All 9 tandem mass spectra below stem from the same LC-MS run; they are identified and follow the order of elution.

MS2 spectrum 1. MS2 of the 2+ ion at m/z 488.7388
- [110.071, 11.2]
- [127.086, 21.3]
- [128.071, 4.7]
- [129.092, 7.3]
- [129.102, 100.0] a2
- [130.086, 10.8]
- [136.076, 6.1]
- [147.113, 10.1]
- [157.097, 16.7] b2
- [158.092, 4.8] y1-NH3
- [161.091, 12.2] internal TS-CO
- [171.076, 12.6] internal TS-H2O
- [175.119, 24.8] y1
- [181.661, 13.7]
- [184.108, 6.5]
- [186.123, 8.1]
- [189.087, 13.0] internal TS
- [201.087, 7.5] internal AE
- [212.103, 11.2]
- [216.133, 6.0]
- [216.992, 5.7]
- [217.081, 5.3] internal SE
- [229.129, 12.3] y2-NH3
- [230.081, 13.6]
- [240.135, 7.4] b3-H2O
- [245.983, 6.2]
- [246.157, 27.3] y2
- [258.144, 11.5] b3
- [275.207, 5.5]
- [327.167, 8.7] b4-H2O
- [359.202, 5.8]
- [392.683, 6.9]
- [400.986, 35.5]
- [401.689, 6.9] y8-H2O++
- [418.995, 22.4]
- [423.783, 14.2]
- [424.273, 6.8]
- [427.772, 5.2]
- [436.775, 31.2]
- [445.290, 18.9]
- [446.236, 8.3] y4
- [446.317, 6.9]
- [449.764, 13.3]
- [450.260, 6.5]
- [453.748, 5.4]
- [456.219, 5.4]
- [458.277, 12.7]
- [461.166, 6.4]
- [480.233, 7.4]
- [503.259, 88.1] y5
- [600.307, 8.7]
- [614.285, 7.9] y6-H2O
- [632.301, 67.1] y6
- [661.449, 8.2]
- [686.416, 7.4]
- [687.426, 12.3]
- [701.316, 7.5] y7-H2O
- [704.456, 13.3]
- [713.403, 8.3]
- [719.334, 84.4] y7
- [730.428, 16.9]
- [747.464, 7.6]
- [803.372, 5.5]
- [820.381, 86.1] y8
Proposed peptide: GVTSEGAEAR
Estimated confidence: high, 99%
Residues whose order the peaks leave open: G1-V2, A7-E8

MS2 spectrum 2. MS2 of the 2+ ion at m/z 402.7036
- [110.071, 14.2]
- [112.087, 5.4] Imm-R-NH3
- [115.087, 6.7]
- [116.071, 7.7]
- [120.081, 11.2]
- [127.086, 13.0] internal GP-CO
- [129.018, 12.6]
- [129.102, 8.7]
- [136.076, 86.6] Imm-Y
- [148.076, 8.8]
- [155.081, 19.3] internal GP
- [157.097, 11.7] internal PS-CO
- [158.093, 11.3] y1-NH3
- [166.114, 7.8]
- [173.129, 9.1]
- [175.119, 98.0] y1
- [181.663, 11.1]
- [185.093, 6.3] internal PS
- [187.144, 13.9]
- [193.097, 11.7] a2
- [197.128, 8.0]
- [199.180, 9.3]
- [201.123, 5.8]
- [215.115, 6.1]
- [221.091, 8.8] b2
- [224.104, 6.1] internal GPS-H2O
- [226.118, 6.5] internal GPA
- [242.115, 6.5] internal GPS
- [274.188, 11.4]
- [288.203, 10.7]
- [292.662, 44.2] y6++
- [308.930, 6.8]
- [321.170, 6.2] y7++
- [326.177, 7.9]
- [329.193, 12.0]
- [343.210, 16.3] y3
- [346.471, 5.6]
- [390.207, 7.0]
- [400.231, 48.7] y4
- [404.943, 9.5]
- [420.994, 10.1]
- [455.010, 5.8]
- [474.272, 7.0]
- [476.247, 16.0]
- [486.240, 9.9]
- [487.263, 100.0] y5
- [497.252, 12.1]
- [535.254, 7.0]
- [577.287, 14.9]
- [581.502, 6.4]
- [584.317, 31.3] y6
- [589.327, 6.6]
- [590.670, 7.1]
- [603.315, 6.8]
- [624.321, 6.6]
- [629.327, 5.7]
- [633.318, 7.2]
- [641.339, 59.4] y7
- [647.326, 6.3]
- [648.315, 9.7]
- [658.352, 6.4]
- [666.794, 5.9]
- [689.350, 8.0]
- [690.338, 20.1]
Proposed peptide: YGPSGPAR
Estimated confidence: high, 99%
Residues whose order the peaks leave open: P6-A7

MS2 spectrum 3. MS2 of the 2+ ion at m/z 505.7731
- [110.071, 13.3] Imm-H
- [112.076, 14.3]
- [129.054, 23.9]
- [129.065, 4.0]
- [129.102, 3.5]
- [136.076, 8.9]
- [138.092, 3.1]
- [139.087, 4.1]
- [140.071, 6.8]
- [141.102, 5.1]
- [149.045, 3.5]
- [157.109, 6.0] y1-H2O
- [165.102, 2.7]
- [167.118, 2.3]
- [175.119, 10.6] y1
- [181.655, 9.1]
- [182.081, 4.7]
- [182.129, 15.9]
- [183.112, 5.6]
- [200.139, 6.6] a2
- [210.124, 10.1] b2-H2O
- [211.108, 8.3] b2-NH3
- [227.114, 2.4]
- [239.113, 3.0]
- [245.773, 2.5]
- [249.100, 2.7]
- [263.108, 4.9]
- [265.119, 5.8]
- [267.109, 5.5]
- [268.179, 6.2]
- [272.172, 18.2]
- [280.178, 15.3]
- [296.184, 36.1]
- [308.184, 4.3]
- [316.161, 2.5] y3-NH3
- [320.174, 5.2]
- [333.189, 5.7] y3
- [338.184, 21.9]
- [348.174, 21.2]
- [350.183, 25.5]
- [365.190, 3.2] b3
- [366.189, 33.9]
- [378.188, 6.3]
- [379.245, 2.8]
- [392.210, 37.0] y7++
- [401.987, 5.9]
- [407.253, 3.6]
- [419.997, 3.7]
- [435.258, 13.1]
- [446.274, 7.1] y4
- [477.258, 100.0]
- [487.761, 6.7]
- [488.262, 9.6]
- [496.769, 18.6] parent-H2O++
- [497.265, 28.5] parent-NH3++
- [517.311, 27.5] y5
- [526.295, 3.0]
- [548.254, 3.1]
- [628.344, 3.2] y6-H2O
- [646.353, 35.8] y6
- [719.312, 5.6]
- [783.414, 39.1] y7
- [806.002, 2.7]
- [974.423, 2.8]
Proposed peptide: QVHEALSAR
Estimated confidence: high, 99%
Residues whose order the peaks leave open: Q1-V2, S7-A8

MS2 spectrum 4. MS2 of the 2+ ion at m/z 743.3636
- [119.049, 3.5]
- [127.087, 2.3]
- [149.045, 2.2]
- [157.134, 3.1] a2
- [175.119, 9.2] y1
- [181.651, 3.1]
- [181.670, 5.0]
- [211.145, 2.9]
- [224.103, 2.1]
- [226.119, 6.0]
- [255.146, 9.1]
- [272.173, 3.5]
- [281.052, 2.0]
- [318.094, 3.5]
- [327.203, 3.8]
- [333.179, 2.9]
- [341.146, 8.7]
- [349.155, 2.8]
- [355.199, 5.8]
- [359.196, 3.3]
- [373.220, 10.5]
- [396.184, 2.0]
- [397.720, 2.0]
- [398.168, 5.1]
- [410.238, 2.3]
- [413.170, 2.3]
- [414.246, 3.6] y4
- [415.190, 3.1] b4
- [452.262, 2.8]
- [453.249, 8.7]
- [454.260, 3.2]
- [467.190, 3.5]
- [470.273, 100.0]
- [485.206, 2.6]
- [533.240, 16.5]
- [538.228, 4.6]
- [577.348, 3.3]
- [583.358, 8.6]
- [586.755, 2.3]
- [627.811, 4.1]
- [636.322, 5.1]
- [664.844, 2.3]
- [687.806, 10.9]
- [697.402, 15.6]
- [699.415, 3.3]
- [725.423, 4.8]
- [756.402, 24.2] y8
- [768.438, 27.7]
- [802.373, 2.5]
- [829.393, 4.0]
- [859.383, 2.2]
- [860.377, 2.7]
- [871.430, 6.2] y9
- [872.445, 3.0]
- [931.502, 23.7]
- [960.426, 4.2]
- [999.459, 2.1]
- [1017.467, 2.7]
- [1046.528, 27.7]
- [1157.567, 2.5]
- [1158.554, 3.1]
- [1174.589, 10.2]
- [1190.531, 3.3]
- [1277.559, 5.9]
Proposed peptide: ALDDSIDPSSAPAAR
Estimated confidence: fairly high, 90%
Residues whose order the peaks leave open: A1-D4, S5-I6, P8-A11, P12-A14
Likely co-fragmented peptide: ASGPQDYANIPPTR [z=2] - 373.22 -> y3, 470.27 -> y4, 583.36 -> y5, 697.40 -> y6, 768.44 -> y7, 931.50 -> y8, 1017.47 -> b10, 1046.53 -> y9, 1174.59 -> y10

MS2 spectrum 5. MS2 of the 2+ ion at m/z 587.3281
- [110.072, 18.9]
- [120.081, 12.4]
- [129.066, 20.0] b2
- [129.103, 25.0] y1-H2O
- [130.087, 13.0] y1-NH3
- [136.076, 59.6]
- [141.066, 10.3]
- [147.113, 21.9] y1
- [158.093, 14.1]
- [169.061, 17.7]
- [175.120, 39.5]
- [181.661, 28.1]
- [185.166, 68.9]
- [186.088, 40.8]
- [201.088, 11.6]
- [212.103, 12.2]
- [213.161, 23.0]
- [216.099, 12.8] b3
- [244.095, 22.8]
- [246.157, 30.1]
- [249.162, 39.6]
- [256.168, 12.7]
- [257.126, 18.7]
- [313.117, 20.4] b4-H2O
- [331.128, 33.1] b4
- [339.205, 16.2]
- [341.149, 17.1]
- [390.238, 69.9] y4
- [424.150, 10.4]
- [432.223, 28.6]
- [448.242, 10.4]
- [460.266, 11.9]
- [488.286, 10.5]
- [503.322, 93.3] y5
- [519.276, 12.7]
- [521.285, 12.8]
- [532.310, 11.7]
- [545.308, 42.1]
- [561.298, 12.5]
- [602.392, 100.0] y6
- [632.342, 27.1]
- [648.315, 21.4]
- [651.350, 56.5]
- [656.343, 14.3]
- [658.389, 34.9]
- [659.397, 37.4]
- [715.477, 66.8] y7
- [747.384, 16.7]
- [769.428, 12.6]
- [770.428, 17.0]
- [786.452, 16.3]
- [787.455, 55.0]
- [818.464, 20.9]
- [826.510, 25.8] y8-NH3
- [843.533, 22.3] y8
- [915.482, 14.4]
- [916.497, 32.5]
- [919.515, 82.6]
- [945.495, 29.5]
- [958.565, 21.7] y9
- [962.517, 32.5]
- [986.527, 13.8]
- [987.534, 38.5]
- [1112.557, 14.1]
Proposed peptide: AGSDQLVIGSVK
Estimated confidence: high, 99%
Residues whose order the peaks leave open: A1-G2, G9-V11
Likely co-fragmented peptide: ANAEQILGEAR [z=2] - 175.12 -> y1, 186.09 -> b2, 246.16 -> y2, 257.13 -> b3, 432.22 -> y4, 545.31 -> y5, 658.39 -> y6, 786.45 -> y7, 986.53 -> y9

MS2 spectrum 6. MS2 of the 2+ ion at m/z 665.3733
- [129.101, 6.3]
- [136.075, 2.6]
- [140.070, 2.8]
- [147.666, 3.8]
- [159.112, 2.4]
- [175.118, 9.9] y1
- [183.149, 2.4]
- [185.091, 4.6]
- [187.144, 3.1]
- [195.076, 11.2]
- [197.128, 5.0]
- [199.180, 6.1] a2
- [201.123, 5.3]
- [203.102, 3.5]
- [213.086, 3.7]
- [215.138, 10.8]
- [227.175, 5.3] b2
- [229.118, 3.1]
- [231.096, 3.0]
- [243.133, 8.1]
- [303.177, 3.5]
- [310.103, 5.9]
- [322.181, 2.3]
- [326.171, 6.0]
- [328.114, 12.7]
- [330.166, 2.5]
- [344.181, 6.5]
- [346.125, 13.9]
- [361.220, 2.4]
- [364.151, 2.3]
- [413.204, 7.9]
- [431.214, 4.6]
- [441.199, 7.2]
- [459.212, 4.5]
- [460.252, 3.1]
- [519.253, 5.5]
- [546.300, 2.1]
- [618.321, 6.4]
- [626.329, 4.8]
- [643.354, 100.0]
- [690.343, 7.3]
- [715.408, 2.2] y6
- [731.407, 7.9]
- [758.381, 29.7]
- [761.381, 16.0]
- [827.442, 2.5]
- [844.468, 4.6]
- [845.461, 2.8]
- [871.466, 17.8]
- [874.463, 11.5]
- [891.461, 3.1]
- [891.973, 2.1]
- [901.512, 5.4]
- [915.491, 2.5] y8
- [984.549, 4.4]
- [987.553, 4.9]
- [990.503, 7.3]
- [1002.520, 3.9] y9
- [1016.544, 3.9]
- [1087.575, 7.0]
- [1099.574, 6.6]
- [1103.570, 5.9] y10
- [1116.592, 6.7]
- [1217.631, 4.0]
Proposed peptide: LLTSAEQDAIIR
Estimated confidence: fairly high, 90%
Residues whose order the peaks leave open: A5-E6, Q7-I11
Likely co-fragmented peptide: ETDLLDPANSVR [z=2] - 231.10 -> b2, 346.13 -> b3, 361.22 -> y3, 459.21 -> b4, 546.30 -> y5, 643.35 -> y6, 758.38 -> y7, 871.47 -> y8, 984.55 -> y9, 1099.57 -> y10

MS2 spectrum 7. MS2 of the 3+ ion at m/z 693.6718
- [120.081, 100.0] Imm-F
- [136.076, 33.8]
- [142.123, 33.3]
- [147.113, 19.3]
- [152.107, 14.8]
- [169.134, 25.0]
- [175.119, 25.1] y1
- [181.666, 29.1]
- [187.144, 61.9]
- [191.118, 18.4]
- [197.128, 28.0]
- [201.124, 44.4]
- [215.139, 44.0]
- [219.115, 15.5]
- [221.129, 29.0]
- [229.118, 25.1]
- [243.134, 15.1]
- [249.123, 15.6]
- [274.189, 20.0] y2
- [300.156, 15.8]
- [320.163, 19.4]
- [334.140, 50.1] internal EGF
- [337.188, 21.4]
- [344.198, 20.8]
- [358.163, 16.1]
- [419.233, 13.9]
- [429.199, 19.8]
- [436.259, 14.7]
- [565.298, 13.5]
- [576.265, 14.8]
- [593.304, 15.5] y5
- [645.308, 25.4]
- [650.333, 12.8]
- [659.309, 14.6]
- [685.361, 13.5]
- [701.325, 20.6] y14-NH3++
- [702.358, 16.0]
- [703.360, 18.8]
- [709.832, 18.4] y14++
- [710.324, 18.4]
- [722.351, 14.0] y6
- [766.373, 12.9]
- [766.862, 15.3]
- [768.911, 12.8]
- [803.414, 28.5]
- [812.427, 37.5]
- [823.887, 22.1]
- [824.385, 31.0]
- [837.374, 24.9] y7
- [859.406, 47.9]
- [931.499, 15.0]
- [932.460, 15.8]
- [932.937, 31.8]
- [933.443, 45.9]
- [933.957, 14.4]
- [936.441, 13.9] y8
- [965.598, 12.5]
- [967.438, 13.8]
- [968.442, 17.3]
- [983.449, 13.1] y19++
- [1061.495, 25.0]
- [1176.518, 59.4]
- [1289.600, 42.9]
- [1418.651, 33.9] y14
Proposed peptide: LFDTLAAAGGPEVDEGFDVR
Estimated confidence: fairly high, 90%
Residues whose order the peaks leave open: F2-A6, A7-E12, G16-D18

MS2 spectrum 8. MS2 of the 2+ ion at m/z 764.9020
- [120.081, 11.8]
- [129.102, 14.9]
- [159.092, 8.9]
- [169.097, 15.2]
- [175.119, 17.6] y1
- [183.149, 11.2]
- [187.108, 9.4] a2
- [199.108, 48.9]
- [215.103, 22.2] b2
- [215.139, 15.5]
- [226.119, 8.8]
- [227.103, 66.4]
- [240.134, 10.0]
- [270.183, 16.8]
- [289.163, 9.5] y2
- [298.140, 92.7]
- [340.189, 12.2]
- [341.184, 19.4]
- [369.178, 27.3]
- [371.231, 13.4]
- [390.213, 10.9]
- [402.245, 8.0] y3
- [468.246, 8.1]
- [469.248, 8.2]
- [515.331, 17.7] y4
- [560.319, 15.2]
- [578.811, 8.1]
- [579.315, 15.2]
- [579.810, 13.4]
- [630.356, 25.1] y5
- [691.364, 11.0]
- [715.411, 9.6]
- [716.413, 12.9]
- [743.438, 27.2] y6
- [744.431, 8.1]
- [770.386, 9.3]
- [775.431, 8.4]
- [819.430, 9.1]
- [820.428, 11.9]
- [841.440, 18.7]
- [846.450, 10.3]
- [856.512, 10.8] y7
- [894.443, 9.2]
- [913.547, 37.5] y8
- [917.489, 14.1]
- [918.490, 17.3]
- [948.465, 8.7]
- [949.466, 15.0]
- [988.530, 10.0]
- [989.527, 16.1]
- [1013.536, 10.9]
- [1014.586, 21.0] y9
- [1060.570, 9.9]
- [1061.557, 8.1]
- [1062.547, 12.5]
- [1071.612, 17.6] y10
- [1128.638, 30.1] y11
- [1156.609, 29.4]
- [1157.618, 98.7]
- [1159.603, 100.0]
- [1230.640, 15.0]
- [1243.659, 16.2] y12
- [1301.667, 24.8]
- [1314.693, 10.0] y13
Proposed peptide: VDADGGTGLLDLLNR
Estimated confidence: high, 99%
Residues whose order the peaks leave open: V1-D2
Likely co-fragmented peptide: GVLTPAAAMGDALLAR [z=2] - 270.18 -> b3, 371.23 -> b4, 715.41 -> y7, 846.45 -> y8, 917.49 -> y9, 1156.61 -> y12

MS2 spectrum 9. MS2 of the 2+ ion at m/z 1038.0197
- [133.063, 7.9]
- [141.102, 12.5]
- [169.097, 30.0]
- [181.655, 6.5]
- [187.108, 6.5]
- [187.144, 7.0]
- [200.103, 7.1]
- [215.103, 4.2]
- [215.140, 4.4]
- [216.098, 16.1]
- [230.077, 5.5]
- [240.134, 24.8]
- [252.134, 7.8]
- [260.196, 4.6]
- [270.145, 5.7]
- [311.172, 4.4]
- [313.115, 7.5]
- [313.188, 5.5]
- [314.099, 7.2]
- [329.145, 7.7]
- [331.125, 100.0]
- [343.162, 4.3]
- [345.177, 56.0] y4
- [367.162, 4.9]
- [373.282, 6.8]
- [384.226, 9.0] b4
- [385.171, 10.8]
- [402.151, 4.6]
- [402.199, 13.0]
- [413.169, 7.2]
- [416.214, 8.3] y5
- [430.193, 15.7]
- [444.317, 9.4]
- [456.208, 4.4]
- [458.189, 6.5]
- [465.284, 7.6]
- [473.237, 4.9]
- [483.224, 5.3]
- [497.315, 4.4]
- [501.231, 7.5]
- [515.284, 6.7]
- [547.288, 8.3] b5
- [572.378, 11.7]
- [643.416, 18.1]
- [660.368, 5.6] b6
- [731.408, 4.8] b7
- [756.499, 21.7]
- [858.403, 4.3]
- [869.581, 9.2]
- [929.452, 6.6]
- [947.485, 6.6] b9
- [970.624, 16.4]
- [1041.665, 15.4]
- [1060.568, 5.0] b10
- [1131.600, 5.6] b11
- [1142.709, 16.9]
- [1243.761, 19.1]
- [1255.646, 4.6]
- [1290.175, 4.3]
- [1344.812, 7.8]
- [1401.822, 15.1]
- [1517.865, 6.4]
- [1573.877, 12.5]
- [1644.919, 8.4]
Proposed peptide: ALAQYLADTLAEEQAAAPAAS
Estimated confidence: fairly high, 90%
Residues whose order the peaks leave open: A1-Q4, D8-T9, E12-A16, P18-S21
Likely co-fragmented peptide: TNDVAGDGTTTATILAQALIK [z=2] - 216.10 -> b2, 260.20 -> y2, 331.13 -> b3, 373.28 -> y3, 430.19 -> b4, 444.32 -> y4, 501.23 -> b5, 572.38 -> y5, 643.42 -> y6, 756.50 -> y7, 869.58 -> y8, 970.62 -> y9, 1041.67 -> y10, 1142.71 -> y11, 1243.76 -> y12, 1344.81 -> y13, 1573.88 -> y16, 1644.92 -> y17

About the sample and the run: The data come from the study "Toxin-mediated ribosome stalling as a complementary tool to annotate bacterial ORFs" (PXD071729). The sample material stems from Mycobacterium tuberculosis H37Rv. Protein cleavage by trypsin. Analysis was carried out on Orbitrap Eclipse.